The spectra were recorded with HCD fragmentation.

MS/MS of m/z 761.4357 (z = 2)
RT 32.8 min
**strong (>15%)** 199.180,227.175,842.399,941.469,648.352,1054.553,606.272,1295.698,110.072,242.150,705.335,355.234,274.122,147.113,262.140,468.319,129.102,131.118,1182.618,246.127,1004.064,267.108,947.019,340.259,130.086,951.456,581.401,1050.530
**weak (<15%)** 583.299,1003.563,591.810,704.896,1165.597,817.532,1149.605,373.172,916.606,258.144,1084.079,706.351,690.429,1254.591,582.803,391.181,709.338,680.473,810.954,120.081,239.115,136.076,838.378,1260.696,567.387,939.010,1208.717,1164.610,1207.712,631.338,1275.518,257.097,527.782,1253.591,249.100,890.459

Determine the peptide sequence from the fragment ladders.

For the precursor at m/z 761.4357 in charge state 2+, the neutral mass is 1520.857 Da.

The y ions, taken from the C-terminus, build up from water plus a proton (19.018):
y1 147.113: +128.095 = K
y2 262.140: +115.027 = D
y3 391.181: +129.041 = E
y5 606.272: +215.091 = possibly N + T, or Q + S (order not shown)
y6 705.335: +99.063 = V
y7 842.399: +137.064 = H
y8 941.469: +99.070 = V
y9 1054.553: +113.084 = L/I
y10 1182.618: +128.065 = Q
y11 1295.698: +113.080 = L/I
Gap from the last y ion to MH+: 226.17 = a mass that would fit L/I + L/I

From the N-terminus, the b series, with one proton (1.007) as its origin:
b2 227.175: +226.168 = a mass that would fit L/I + L/I
b3 340.259: +113.084 = L/I
b4 468.319: +128.060 = Q
b5 581.401: +113.082 = L/I
b6 680.473: +99.072 = V
b7 817.532: +137.059 = H
b8 916.606: +99.074 = V

That gives {226.168}LQLVHV{215.091}EDK; these steps do not settle the rest. Mass does not tell L from I, so L stands for either.

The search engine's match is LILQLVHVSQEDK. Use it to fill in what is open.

226.168: LI, 226.168 by calculation
215.091: SQ, 215.091 by calculation
Total: 1520.856 Da calculated, 1520.857 Da from the precursor.

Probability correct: 0.99
Fragment matches:
* 110.072 = imm H
* 129.102 = y1-H2O
* 130.086 = y1-NH3
* 147.113 = y1
* 199.180 = a2
* 227.175 = b2
* 242.150 = internal LQ
* 262.140 = y2
* 340.259 = b3
* 355.234 = internal ILQ
* 373.172 = y3-H2O
* 391.181 = y3
* 468.319 = b4
* 527.782 = y9^2+
* 581.401 = b5
* 582.803 = y10-H2O^2+
* 583.299 = y10-NH3^2+
* 591.810 = y10^2+
* 606.272 = y5
* 648.352 = y11^2+
* 680.473 = b6
* 704.896 = y12^2+
* 705.335 = y6
* 817.532 = b7
* 842.399 = y7
* 916.606 = b8
* 941.469 = y8
* 1054.553 = y9
* 1164.610 = y10-H2O
* 1165.597 = y10-NH3
* 1182.618 = y10
* 1295.698 = y11